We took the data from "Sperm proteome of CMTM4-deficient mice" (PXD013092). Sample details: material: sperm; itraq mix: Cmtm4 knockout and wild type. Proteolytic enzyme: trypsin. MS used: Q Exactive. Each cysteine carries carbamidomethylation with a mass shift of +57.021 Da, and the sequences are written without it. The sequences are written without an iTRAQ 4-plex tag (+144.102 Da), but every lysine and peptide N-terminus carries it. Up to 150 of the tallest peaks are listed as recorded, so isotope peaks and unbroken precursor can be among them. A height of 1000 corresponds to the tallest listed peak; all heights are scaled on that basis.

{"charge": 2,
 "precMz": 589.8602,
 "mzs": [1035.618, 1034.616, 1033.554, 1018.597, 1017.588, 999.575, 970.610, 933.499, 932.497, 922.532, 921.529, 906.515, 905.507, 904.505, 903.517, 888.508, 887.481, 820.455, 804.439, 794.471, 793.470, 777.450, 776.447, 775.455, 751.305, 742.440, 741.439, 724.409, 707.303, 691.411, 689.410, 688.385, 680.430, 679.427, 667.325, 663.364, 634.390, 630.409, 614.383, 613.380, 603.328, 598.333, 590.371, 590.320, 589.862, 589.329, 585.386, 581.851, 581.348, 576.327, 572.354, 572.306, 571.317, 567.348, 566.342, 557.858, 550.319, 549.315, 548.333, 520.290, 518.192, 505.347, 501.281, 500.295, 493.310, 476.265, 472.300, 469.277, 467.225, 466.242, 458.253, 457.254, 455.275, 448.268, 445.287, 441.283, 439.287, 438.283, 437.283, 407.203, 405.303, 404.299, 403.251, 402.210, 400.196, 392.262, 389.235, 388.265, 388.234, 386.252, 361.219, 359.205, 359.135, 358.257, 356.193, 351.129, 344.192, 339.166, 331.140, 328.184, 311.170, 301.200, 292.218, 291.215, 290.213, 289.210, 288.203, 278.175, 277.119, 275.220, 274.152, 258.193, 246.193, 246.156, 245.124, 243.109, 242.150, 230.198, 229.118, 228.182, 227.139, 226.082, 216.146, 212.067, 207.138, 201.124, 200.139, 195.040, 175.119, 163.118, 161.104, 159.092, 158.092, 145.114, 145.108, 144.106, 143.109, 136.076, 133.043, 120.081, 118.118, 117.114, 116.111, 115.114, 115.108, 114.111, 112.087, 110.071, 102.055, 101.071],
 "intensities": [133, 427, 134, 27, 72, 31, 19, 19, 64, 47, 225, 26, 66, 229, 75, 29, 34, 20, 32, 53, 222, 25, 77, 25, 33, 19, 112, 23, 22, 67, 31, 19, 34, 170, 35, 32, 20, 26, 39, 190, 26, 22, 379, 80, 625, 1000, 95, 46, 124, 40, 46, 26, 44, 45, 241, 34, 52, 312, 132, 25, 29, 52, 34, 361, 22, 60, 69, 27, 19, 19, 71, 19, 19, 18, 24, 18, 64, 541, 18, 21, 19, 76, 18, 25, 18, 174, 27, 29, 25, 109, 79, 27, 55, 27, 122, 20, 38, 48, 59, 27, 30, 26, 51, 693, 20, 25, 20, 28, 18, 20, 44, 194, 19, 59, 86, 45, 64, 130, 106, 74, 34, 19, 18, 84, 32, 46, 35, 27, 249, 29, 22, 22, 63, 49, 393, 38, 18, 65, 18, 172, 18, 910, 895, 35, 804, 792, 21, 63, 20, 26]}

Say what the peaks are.
y1+ 291.22; y2+ 438.28; y3+ 566.34; y4+ 679.43; y5+ 793.47; y6+ 921.53; b1+ 258.19; b2+ 386.25; b3+ 500.30; b4+ 613.38; b5+ 741.44; b6+ 888.51; y3-H2O+ 548.33; y3-NH3+ 549.32; y5-NH3+ 776.45; y6-NH3+ 904.51; b5-NH3+ 724.41; a1+ 230.20; a2+ 358.26; a3+ 472.30; a4+ 585.39; precursor-NH3++ 581.35; precursor++ 589.86; IQ internal 242.15; QN internal 243.11; QNI internal 356.19; immonium Q 101.07; immonium F 120.08; whole tag 145.11; tag reporter 114.11; tag reporter 115.11; tag reporter 115.11; tag reporter 116.11; tag reporter 117.11; tag reporter iso1 118.12; y1+ iso1 292.22; y2+ iso1 439.29; y3-NH3+ iso1 550.32; y3+ iso1 567.35; precursor-NH3++ iso1 581.85; b4+ iso1 614.38; y4+ iso1 680.43; b5+ iso1 742.44; y5-NH3+ iso1 777.45; y5+ iso1 794.47; y6-NH3+ iso1 905.51; y6-NH3+ iso2 906.52; y6+ iso1 922.53

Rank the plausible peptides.
1. LQNIQFK (confident, 99%)

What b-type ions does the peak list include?
b1, b2, b3, b4, b5 and b6.

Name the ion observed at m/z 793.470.
The signal at m/z 793.470 is annotated y5+: the last 5 residues (NIQFK), charge 1+.